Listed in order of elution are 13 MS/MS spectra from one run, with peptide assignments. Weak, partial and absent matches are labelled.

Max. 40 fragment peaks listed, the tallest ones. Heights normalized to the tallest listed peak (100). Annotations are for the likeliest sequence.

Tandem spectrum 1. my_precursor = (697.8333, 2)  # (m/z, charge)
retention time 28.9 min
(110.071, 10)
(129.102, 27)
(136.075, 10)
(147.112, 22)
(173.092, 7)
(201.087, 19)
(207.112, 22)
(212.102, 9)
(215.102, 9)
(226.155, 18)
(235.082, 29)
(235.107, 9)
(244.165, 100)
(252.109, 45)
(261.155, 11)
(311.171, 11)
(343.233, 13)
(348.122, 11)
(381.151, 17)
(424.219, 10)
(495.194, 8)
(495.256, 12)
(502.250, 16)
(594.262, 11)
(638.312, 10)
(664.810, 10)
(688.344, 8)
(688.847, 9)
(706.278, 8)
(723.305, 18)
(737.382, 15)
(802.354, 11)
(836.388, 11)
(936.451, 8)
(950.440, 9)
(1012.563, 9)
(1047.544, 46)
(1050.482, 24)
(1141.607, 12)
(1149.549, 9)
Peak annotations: 147.112 y_1+ +K | 261.155 y_2+ +N | 424.219 y_3+ +Y | 495.256 y_4+ +A | 638.312 y_5+ +E[Methyl] | 737.382 y_6+ +V | 1047.544 y_9+ +PNV | 201.087 b_2+ +AE | 348.122 b_3+ +M[Oxidation] | 129.102 y_1-H2O+ | 173.092 a_2+ | 311.171 internal PNV | 136.075 imm Y
Possible sequences:
1. AEM[Oxidation]PNVVE[Methyl]AYNK - 90%

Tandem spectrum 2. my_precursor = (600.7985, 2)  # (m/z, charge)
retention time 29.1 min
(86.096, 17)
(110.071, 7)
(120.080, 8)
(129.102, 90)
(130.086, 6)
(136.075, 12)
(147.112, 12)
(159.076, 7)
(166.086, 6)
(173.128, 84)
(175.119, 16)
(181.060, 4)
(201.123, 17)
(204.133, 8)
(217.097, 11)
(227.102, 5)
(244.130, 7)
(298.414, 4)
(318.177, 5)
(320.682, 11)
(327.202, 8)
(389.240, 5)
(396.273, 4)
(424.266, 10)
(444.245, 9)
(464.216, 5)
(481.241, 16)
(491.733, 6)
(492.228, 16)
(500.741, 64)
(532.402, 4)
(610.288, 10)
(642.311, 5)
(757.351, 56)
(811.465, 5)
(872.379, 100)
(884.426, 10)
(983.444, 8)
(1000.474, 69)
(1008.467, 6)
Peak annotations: 175.119 y_1+ +R | 318.177 y_2+ +E[Methyl] | 481.241 y_3+ +Y | 610.288 y_4+ +E | 757.351 y_5+ +F | 872.379 y_6+ +D | 1000.474 y_7+ +K | 500.741 y_7++ | 201.123 b_2+ +SI | 444.245 b_4+ +KD | 464.216 y_3-NH3+ | 983.444 y_7-NH3+ | 491.733 y_7-H2O++ | 492.228 y_7-NH3++ | 1008.467 b_8-H2O+ | 173.128 a_2+ | 244.130 internal KD | 86.096 imm L/I | 120.080 imm F | 136.075 imm Y
Possible sequences:
1. SIKDFEYE[Methyl]R - 90%

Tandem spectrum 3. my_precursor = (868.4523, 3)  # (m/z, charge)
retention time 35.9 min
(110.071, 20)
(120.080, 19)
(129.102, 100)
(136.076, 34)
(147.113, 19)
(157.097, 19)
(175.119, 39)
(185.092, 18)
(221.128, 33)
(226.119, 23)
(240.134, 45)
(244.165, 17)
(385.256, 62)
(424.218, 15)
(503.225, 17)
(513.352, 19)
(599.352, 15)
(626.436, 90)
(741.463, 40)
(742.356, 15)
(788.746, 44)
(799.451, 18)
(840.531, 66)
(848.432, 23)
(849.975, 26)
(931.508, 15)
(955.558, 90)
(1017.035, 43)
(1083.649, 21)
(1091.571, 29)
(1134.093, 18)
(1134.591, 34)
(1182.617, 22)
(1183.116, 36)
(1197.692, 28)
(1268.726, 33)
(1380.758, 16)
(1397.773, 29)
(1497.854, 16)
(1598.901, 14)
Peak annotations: 175.119 y_1+ +R | 385.256 y_3+ +PL | 513.352 y_4+ +K | 626.436 y_5+ +L | 741.463 y_6+ +D | 840.531 y_7+ +V | 955.558 y_8+ +D | 1083.649 y_9+ +K | 1197.692 y_10+ +N | 599.352 y_10++ | 1268.726 y_11+ +A | 1397.773 y_12+ +E | 799.451 y_14++ +TV | 849.975 y_15++ +T | 931.508 y_16++ +Y | 1017.035 y_18++ +GN | 1134.093 y_20++ +SF | 1182.617 y_21++ +P | 788.746 y_21+++ | 240.134 b_2+ +[Glu->pyro-Glu]-EK | 424.218 b_4+ +PS | 742.356 b_7+ +FGN | 1380.758 y_12-NH3+ | 157.097 internal PS-CO | 185.092 internal PS | 503.225 internal PSFGN | 120.080 imm F | 136.076 imm Y | 1134.591 y_20++ M+1 | 1183.116 y_21++ M+1
Possible sequences:
1. [Glu->pyro-Glu]-EKPSFGNYTTVEANKDVDLKPLR - 70%
2. anything else - 30%

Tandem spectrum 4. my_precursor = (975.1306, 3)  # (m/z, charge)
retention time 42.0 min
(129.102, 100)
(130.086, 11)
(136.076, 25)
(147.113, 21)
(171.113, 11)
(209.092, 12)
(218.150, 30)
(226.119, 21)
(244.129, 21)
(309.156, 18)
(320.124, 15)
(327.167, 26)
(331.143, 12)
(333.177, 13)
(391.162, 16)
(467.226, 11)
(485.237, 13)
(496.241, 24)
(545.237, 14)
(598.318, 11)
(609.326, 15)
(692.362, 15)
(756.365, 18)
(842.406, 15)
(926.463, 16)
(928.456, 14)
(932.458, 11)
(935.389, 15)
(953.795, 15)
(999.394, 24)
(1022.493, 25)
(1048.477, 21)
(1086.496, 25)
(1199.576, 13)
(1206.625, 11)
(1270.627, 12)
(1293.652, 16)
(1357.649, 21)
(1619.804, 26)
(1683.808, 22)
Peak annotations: 147.113 y_1+ +K | 218.150 y_2+ +A | 333.177 y_3+ +D | 496.241 y_4+ +Y | 609.326 y_5+ +L | 756.365 y_6+ +M[Oxidation] | 926.463 y_8+ +AV | 1086.496 y_9+ +C[Carbamidomethyl] | 1199.576 y_10+ +I | 1270.627 y_11+ +A | 1357.649 y_12+ +S | 1683.808 y_15+ +PTQ | 842.406 y_15++ | 244.129 b_2+ +DK | 999.394 b_9+ | 129.102 y_1-H2O+ | 130.086 y_1-NH3+ | 692.362 y_6-CH4SO+ | 1022.493 y_9-CH4SO+ | 1206.625 y_11-CH4SO+ | 1293.652 y_12-CH4SO+ | 1619.804 y_15-CH4SO+ | 226.119 b_2-H2O+ | 953.795 precursor-CH4SO+++ | 171.113 internal AV | 309.156 internal PTQ-H2O | 320.124 internal GFD | 327.167 internal PTQ | 331.143 internal C[Carbamidomethyl]AV | 391.162 internal AGFD | 485.237 internal PTQSA | 598.318 internal PTQSAI | 136.076 imm Y
Possible sequences:
1. DKMM[Dioxidation]AAGFDIKPTQSAIC[Carbamidomethyl]AVM[Oxidation]LYDAK - 50%
2. DKM[Dioxidation]MAAGFDIKPTQSAIC[Carbamidomethyl]AVM[Oxidation]LYDAK - 35%
3. anything else - 15%
Positional isomers that this scan does not fully resolve.

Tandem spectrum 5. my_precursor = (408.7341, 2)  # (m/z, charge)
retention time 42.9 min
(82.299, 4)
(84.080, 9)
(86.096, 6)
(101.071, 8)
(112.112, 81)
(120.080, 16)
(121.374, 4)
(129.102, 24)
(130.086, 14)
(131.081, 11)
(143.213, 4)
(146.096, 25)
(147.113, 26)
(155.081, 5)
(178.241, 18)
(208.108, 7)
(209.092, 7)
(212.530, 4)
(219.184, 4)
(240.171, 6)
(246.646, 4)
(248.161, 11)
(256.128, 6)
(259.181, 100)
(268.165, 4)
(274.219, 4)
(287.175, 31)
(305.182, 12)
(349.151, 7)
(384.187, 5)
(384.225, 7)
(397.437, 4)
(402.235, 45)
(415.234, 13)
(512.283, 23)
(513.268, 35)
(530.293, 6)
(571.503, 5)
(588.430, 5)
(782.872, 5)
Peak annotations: 147.113 y_1+ +K | 248.161 y_2+ +T | 305.182 y_3+ +G | 402.235 y_4+ +P | 530.293 y_5+ +Q | 287.175 b_2+ +[Delta:H(2)C(2)]-FL | 415.234 b_3+ +Q | 512.283 b_4+ +P | 129.102 y_1-H2O+ | 130.086 y_1-NH3+ | 384.225 y_4-H2O+ | 513.268 y_5-NH3+ | 146.096 a_1+ | 259.181 a_2+ | 155.081 internal PG | 256.128 internal PGT | 384.187 internal QPGT | 84.080 imm K-NH3 | 86.096 imm L/I | 101.071 imm Q | 120.080 imm F
Possible sequences:
1. [Delta:H(2)C(2)]-FLQPGTK - 85%
2. anything else - 15%

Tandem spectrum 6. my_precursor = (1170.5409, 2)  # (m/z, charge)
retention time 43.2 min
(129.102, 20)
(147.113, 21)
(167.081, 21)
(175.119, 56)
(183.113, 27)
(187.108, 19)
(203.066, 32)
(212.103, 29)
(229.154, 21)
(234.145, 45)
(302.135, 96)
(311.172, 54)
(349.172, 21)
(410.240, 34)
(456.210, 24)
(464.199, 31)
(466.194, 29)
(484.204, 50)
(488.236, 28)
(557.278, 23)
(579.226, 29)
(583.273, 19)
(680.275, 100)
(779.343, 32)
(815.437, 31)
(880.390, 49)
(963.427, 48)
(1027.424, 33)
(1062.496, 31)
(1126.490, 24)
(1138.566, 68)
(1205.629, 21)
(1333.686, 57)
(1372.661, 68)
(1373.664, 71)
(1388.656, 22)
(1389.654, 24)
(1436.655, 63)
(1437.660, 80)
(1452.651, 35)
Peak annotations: none
Possible sequences: no confident match

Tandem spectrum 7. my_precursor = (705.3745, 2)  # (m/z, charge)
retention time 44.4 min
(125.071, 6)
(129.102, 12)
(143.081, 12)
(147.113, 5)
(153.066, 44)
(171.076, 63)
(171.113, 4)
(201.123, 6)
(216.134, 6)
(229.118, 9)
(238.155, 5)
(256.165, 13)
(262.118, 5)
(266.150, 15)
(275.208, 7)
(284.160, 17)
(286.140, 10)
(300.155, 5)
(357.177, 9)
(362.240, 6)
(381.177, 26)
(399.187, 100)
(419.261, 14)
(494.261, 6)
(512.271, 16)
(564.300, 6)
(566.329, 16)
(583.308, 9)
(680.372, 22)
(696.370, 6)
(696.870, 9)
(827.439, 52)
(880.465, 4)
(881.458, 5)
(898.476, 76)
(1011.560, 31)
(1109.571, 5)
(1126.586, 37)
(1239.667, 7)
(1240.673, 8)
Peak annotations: 147.113 y_1+ +K | 275.208 y_2+ +K | 362.240 y_3+ +S | 419.261 y_4+ +G | 566.329 y_5+ +F | 680.372 y_6+ +N | 827.439 y_7+ +F | 898.476 y_8+ +A | 1011.560 y_9+ +L | 1126.586 y_10+ +D | 1239.667 y_11+ +L | 171.076 b_2+ +[Acetyl]-AG | 284.160 b_3+ +L | 399.187 b_4+ +D | 512.271 b_5+ +L | 583.308 b_6+ +A | 129.102 y_1-H2O+ | 880.465 y_8-H2O+ | 881.458 y_8-NH3+ | 1109.571 y_10-NH3+ | 153.066 b_2-H2O+ | 266.150 b_3-H2O+ | 381.177 b_4-H2O+ | 494.261 b_5-H2O+ | 143.081 a_2+ | 256.165 a_3+ | 696.370 precursor-H2O++ | 171.113 internal GL | 201.123 internal LD-CO | 216.134 internal SK | 229.118 internal LD | 262.118 internal FN | 286.140 internal GLD | 300.155 internal DLA | 696.870 precursor-H2O++ M+1 | 1240.673 y_11+ M+1
Possible sequences:
1. [Acetyl]-AGLDLAFNFGSKK - 85%
2. anything else - 15%

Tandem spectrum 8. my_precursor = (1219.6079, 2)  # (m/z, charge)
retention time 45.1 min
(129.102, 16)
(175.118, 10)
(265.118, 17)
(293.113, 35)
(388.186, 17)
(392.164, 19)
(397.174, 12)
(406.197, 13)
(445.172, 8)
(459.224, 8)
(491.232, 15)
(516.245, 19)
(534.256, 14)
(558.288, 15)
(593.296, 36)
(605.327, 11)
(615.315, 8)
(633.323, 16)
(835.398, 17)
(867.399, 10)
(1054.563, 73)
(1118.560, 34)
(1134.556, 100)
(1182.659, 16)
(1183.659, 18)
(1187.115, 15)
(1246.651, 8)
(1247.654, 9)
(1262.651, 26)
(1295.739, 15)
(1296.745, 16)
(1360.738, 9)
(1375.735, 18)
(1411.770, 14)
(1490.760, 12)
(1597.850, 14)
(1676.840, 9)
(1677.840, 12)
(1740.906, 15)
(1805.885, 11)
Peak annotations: 175.118 y_1+ +R | 867.399 y_8+ | 1134.556 y_11+ +PGI | 1262.651 y_12+ +K | 1375.735 y_13+ +I | 1490.760 y_14+ +D | 1676.840 y_15+ +W | 1805.885 y_16+ +E | 293.113 b_2+ +EY | 406.197 b_3+ +L | 534.256 b_5+ +AG | 633.323 b_6+ +V | 388.186 b_3-H2O+ | 459.224 b_4-H2O+ | 516.245 b_5-H2O+ | 615.315 b_6-H2O+ | 265.118 a_2+ | 605.327 a_6+ | 1677.840 y_15+ M+1
Possible sequences:
1. EYLAGVEWDIKPGITVSM[Dioxidation]GGQR - 85%
2. anything else - 15%

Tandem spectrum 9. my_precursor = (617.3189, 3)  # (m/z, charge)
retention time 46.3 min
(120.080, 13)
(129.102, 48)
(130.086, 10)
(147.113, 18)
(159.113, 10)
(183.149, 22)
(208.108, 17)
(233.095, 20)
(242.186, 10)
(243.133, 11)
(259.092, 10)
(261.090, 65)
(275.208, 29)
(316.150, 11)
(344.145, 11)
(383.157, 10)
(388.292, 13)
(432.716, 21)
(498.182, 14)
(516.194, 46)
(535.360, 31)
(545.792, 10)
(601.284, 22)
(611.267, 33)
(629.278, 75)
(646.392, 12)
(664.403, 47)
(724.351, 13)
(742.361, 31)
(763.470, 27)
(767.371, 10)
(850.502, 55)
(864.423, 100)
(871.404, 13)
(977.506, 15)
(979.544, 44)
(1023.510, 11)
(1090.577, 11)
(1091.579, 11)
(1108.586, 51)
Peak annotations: 147.113 y_1+ +K | 275.208 y_2+ +K | 388.292 y_3+ +L | 535.360 y_4+ +F | 664.403 y_5+ +E | 763.470 y_6+ +V | 850.502 y_7+ +S | 979.544 y_8+ +E | 1108.586 y_9+ +E | 516.194 b_4+ | 629.278 b_5+ +I | 742.361 b_6+ +I | 871.404 b_7+ +E | 129.102 y_1-H2O+ | 130.086 y_1-NH3+ | 646.392 y_5-H2O+ | 1090.577 y_9-H2O+ | 545.792 y_9-H2O++ | 383.157 b_3-H2O+ | 498.182 b_4-H2O+ | 611.267 b_5-H2O+ | 724.351 b_6-H2O+ | 601.284 a_5+ | 242.186 internal LK | 243.133 internal IE | 259.092 internal EE | 316.150 internal ESV | 344.145 internal DDI | 120.080 imm F | 1091.579 y_9-H2O+ M+1
Possible sequences:
1. [Acetyl]-DKDDIIEESVEFLKK - 85%
2. anything else - 15%

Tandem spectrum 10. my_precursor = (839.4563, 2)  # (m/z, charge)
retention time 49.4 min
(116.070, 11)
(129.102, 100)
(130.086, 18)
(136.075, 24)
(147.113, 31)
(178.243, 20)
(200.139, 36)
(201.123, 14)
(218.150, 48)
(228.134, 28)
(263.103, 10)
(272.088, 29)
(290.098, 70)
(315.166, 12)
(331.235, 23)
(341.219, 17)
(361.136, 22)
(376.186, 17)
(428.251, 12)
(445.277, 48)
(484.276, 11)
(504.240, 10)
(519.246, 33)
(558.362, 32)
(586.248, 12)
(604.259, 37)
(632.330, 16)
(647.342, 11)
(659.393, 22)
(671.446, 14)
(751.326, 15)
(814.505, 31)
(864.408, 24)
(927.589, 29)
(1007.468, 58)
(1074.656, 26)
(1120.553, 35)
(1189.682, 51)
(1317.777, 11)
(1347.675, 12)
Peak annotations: 147.113 y_1+ +K | 218.150 y_2+ +A | 331.235 y_3+ +L | 445.277 y_4+ +N | 558.362 y_5+ +I | 671.446 y_6+ +I | 814.505 y_7+ +E[Methyl] | 927.589 y_8+ +L | 1074.656 y_9+ +F | 1189.682 y_10+ +D | 1317.777 y_11+ +K | 659.393 y_11++ | 290.098 b_3+ +SSD | 361.136 b_4+ +A | 604.259 b_6+ +KD | 751.326 b_7+ +F | 864.408 b_8+ +L | 1007.468 b_9+ +E[Methyl] | 504.240 b_9++ | 1120.553 b_10+ +I | 1347.675 b_12+ +IN | 129.102 y_1-H2O+ | 130.086 y_1-NH3+ | 200.139 y_2-H2O+ | 201.123 y_2-NH3+ | 428.251 y_4-NH3+ | 272.088 b_3-H2O+ | 586.248 b_6-H2O+ | 228.134 internal IN | 263.103 internal DF | 315.166 internal DAK | 341.219 internal IIN | 376.186 internal DFL | 484.276 internal E[Methyl]IIN | 519.246 internal DFLE[Methyl]
Possible sequences:
1. SSDAKDFLE[Methyl]IINLAK - 90%

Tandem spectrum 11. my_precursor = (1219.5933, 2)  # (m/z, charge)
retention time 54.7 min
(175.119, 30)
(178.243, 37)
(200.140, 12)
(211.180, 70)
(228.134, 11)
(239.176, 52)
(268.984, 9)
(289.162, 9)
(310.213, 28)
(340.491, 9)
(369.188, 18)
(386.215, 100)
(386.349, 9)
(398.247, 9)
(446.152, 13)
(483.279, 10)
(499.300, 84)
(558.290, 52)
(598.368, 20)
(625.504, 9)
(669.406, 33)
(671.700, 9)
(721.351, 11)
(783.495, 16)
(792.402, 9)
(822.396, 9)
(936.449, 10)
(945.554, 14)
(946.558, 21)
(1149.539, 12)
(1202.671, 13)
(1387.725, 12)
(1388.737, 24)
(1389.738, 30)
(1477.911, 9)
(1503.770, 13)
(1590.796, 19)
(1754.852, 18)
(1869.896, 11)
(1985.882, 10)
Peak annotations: none
Possible sequences: no reliable match

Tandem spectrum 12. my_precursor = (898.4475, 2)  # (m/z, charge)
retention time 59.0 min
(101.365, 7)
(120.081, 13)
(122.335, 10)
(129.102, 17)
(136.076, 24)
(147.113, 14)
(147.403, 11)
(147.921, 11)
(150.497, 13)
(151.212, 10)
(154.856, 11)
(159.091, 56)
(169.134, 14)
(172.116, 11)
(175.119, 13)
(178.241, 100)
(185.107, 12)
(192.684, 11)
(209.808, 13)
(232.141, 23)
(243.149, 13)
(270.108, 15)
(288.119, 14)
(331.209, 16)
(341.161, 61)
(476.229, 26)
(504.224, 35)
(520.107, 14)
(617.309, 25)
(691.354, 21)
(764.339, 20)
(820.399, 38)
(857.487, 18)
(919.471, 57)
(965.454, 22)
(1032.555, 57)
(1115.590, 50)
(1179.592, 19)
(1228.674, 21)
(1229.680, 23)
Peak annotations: 175.119 y_1+ +R | 232.141 y_2+ +G | 331.209 y_3+ +V | 691.354 y_6+ +C[Carbamidomethyl]TV | 820.399 y_7+ +E | 919.471 y_8+ +V | 1032.555 y_9+ +I | 1179.592 y_10+ +M[Oxidation] | 341.161 b_3+ +[Delta:H(2)C(2)]-AGW | 504.224 b_4+ +Y | 617.309 b_5+ +L | 764.339 b_6+ +M[Oxidation] | 1115.590 y_10-CH4SO+ | 1228.674 y_11-CH4SO+ | 476.229 a_4+ | 136.076 imm Y | 159.091 imm W | 1229.680 y_11-CH4SO+ M+1
Possible sequences:
1. [Delta:H(2)C(2)]-AGWYLM[Oxidation]IVEC[Carbamidomethyl]TVVGR - 90%

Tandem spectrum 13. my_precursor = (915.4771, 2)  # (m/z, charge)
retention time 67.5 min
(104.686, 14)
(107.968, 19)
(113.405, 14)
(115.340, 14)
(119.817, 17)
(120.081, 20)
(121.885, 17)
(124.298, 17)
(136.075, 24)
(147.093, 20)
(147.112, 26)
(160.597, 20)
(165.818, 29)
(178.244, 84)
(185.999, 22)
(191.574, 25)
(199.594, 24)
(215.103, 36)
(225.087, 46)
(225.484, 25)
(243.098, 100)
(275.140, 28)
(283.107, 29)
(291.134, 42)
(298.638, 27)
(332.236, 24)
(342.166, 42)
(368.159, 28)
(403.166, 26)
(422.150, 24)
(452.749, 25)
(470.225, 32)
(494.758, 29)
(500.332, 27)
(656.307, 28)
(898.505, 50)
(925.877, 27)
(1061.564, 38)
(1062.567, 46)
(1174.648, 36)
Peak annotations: 147.112 y_1+ +K | 898.505 y_8+ | 1061.564 y_9+ +Y | 1174.648 y_10+ +L | 243.098 b_2+ +[Acetyl]-EA | 342.166 b_3+ +V | 470.225 b_4+ +Q | 656.307 b_5+ +W | 225.087 b_2-H2O+ | 215.103 a_2+ | 368.159 internal YFG | 120.081 imm F | 136.075 imm Y | 1062.567 y_9+ M+1
Possible sequences:
1. [Acetyl]-EAVQWLYFGYLSAIK - 90%

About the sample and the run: Sample: Prevotella intermedia ATCC 25611 = DSM 20706. Proteolysis was carried out with trypsin. MS/MS acquired on Orbitrap Fusion Lumos.